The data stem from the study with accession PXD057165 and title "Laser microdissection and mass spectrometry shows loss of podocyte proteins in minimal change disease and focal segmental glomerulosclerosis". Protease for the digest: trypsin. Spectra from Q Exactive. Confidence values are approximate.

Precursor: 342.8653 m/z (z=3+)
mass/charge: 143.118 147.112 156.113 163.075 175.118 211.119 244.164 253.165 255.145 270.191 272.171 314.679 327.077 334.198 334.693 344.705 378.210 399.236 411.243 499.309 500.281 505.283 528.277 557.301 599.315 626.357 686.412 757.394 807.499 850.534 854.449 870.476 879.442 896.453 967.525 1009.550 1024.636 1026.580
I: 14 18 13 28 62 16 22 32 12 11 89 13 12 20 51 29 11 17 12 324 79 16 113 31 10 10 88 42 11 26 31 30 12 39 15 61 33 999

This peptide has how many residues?
The peptide is 8 residues long.

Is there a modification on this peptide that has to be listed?
No, nothing to report.

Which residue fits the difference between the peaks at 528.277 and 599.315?
A difference of 71.038 is observed; it matches alanine (A), residue mass 71.037.

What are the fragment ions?
* 175.12 = y1+
* 272.17 = y2+
* 499.31 = y4+
* 314.68 = y5++
* 757.39 = y6+
* 270.19 = b2+
* 399.24 = b3+
* 528.28 = b4+
* 599.32 = b5+
* 378.21 = b6++
* 255.15 = y2-NH3+
* 411.24 = y3-NH3+
* 253.17 = b2-NH3+
* 500.28 = a4+
* 1026.58 = precursor+

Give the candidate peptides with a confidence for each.
LREEARPR [99%]

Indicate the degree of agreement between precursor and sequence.
Referenced to the computed m/z of 342.8650, the error is +1.0 ppm.

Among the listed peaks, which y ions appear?
y1, y2, y4, y5 and y6.

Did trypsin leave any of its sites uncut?
1 in total, after R2.

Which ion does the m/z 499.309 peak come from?
The peak at m/z 499.309 is the ion y4+, which here means the last 4 residues (ARPR), charge 1+.